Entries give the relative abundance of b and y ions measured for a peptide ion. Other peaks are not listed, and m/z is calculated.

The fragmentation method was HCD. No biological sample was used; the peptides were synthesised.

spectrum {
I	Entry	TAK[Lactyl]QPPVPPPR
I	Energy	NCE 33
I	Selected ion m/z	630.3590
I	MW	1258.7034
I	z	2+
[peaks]
173.092   3 = b2+
175.119   18 = y1+
272.172   1 = y2+
331.703   2 = y6++
369.224   4 = y3+
373.208   24 = b3+
380.229   23 = y7++
466.277   42 = y4+
501.267   5 = b4+
565.346   2 = y5+
662.398   13 = y6+
759.451   100 = y7+
794.441   2 = b7+
887.510   13 = y8+
1087.626   4 = y9+
}

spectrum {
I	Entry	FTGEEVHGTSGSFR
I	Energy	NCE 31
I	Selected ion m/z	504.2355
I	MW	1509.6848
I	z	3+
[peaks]
175.119   77 = y1+
249.123   48 = b2+
306.145   3 = b3+
322.187   18 = y2+
356.175   1 = y7++
409.219   1 = y3+
424.704   61 = y8++
429.193   12 = b8++
466.241   15 = y4+
474.238   39 = y9++
479.717   1 = b9++
538.760   9 = y10++
553.273   26 = y5+
603.281   7 = y11++
631.792   100 = y12++
654.321   26 = y6+
663.298   1 = b6+
682.315   74 = y13++
711.342   97 = y7+
848.401   69 = y8+
947.469   9 = y9+
1076.512   1 = y10+
}

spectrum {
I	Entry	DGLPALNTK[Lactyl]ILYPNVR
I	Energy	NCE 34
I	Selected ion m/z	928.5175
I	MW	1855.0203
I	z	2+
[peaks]
173.056   5 = b2+
175.119   100 = y1+
286.140   9 = b3+
485.283   34 = y4+
648.346   19 = y5+
761.430   17 = y6+
785.951   9 = y13++
874.515   17 = y7+
1074.631   8 = y8+
1175.678   10 = y9+
1289.721   21 = y10+
1570.895   7 = y13+
}

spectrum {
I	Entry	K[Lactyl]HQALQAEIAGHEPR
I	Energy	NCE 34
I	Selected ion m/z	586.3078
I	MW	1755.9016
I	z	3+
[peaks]
175.119   19 = y1+
269.143   3 = b4++
269.640   13 = y4++
272.172   64 = y2+
298.151   18 = y5++
325.685   4 = b5++
333.670   22 = y6++
338.182   54 = b2+
389.714   16 = b6++
390.212   16 = y7++
401.214   11 = y3+
425.233   18 = b7++
454.733   3 = y8++
466.241   17 = b3+
489.754   12 = b8++
490.251   8 = y9++
537.278   29 = b4+
538.273   17 = y4+
554.281   3 = y10++
595.295   65 = y5+
610.823   3 = y11++
650.362   31 = b5+
666.332   100 = y6+
678.855   3 = b12++
743.376   3 = b13++
778.421   23 = b6+
778.900   3 = y14++
779.416   60 = y7+
849.458   24 = b7+
908.458   27 = y8+
978.500   41 = b8+
979.496   57 = y9+
1091.584   4 = b9+
1107.554   7 = y10+
1162.621   3 = b10+
1219.643   3 = b11+
1220.638   5 = y11+
1291.675   2 = y12+
}